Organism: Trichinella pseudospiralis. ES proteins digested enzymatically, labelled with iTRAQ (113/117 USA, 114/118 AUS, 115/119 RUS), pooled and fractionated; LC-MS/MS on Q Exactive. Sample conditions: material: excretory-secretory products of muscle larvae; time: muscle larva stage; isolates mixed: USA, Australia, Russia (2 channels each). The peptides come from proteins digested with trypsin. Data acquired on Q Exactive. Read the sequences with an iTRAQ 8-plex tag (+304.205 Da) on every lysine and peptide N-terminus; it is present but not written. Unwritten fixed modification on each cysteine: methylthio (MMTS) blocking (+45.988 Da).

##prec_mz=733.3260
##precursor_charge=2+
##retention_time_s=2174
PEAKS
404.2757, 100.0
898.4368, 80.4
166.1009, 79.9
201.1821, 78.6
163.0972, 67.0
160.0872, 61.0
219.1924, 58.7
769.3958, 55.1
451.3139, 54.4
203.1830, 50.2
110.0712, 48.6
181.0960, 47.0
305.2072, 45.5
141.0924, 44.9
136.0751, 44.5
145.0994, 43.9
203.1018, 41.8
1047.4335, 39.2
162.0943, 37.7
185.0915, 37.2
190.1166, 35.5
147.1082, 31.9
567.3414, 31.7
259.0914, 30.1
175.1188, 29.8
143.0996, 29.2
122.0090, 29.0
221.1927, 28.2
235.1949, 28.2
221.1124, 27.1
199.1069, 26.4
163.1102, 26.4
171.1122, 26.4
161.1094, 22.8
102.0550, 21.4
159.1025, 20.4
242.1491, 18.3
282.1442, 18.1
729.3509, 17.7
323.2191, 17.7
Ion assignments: 221.1124 y2; 404.2757 b1; 567.3414 b2; 769.3958 b4; 898.4368 b5; 1047.4335 b6; 102.0550 y1-H2O; 203.1018 y2-H2O; 136.0751 Y immonium; 305.2072 intact tag
Sequences that fit:
- VYSDECPTTT: 99%
Modifications: only the fixed ones; Precursor mass error: -3.1 ppm; Intensity explained: 30%; Backbone bonds with an ion: 6 of 9; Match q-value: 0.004; Peptide ends: one end was not made by the enzyme